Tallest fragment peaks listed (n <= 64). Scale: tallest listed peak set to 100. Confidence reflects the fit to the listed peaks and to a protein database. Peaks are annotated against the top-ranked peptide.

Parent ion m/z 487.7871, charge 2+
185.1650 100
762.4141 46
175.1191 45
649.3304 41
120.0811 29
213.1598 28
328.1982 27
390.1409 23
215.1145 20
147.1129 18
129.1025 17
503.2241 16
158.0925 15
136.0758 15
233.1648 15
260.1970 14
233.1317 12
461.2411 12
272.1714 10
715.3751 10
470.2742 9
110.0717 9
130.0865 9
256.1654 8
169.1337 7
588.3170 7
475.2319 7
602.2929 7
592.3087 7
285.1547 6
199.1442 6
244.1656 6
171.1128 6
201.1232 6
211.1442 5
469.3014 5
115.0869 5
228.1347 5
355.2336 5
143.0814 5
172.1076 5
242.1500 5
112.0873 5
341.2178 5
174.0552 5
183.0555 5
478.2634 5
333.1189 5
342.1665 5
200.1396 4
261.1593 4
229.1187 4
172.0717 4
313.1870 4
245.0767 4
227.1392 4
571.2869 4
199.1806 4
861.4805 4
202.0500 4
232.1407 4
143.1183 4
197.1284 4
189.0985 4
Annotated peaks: 129.1025 y1-H2O, 130.0865 y1-NH3, 147.1129 y1, 185.1650 a2, 213.1598 b2, 260.1970 y2, 285.1547 int. IGN, 390.1409 int. GNW[+31.9898], 461.2411 y3-NH3, 478.2634 y3, 503.2241 int. IGNW[+31.9898], 592.3087 y4, 649.3304 y5, 715.3751 b6, 762.4141 y6, 861.4805 y7
Matches:
1. LVIGNW[+31.9898]LK, good, 90%
Mods: dioxidation on W6 | Molecular formula: C46H75N11O12 | Theoretical neutral mass: 973.5597 Da | Error: -0.0 ppm | Bonds covered: 7 of 7 | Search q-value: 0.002 | Neutral mass: 973.560 Da | Order not fixed by the main ion series: none

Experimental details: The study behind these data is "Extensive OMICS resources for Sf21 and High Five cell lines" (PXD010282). The study covers Spodoptera frugiperda and Trichoplusia ni. Experimental condition: strain: Sf21; material: cells; extract: tryptic peptides, high pH reversed-phase prefractionated; method: MaxQuant Andromeda peak list, HCD FTMS. The enzyme used for digestion was trypsin. Where isotope peaks gave a fragment's charge, it was converted to its singly charged m/z.